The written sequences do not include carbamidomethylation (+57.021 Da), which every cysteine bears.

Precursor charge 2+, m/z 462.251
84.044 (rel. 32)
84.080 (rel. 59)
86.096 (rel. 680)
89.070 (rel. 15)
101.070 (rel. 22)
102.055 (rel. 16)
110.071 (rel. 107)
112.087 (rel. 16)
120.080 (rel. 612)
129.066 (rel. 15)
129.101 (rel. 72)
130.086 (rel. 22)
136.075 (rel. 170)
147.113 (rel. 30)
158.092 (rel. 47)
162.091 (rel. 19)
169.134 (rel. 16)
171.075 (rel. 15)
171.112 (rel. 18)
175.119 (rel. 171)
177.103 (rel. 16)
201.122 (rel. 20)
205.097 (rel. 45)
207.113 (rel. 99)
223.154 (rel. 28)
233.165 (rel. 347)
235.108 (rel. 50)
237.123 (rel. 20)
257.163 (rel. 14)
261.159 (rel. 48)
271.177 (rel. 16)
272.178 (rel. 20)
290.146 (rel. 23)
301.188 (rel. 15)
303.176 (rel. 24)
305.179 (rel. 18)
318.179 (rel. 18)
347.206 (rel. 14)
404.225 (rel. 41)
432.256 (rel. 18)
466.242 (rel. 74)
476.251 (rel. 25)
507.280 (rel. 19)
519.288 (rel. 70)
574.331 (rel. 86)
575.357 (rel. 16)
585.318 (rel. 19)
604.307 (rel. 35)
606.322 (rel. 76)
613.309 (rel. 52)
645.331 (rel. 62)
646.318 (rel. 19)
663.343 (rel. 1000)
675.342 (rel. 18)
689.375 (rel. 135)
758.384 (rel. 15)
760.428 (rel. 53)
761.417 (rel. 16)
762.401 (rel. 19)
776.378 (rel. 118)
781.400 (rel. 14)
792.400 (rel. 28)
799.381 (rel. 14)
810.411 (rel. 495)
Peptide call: IFGSSSAVR
Reliability: near certain
Modified residues: none
Intensity explained: 69%
Organism: Toxoplasma gondii
Observed mass: 922.487 Da
Annotated peaks:
84.044 (rel. 32) none
84.080 (rel. 59) none
86.096 (rel. 680) imm L/I
89.070 (rel. 15) none
101.070 (rel. 22) none
102.055 (rel. 16) none
110.071 (rel. 107) none
112.087 (rel. 16) imm R-NH3
120.080 (rel. 612) imm F
129.066 (rel. 15) none
129.101 (rel. 72) none
130.086 (rel. 22) none
136.075 (rel. 170) none
147.113 (rel. 30) none
158.092 (rel. 47) y1-NH3
162.091 (rel. 19) none
169.134 (rel. 16) none
171.075 (rel. 15) none
171.112 (rel. 18) int. AV
175.119 (rel. 171) y1
177.103 (rel. 16) int. FG-CO
201.122 (rel. 20) none
205.097 (rel. 45) int. FG
207.113 (rel. 99) none
223.154 (rel. 28) none
233.165 (rel. 347) a2
235.108 (rel. 50) none
237.123 (rel. 20) none
257.163 (rel. 14) y2-NH3
261.159 (rel. 48) b2
271.177 (rel. 16) none
272.178 (rel. 20) none
290.146 (rel. 23) none
301.188 (rel. 15) none
303.176 (rel. 24) none
305.179 (rel. 18) none
318.179 (rel. 18) b3
347.206 (rel. 14) none
404.225 (rel. 41) none
432.256 (rel. 18) y4
466.242 (rel. 74) none
476.251 (rel. 25) none
507.280 (rel. 19) none
519.288 (rel. 70) y5
574.331 (rel. 86) none
575.357 (rel. 16) none
585.318 (rel. 19) none
604.307 (rel. 35) none
606.322 (rel. 76) y6
613.309 (rel. 52) none
645.331 (rel. 62) y7-H2O
646.318 (rel. 19) y7-NH3
663.343 (rel. 1000) y7
675.342 (rel. 18) none
689.375 (rel. 135) none
758.384 (rel. 15) none
760.428 (rel. 53) none
761.417 (rel. 16) none
762.401 (rel. 19) none
776.378 (rel. 118) none
781.400 (rel. 14) none
792.400 (rel. 28) y8-H2O
799.381 (rel. 14) none
810.411 (rel. 495) y8

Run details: Biological source: Toxoplasma gondii ME49. Recorded for this sample: strain: ME49; extract: in-gel tryptic digest. Proteolysis: trypsin. The instrument was Orbitrap Eclipse.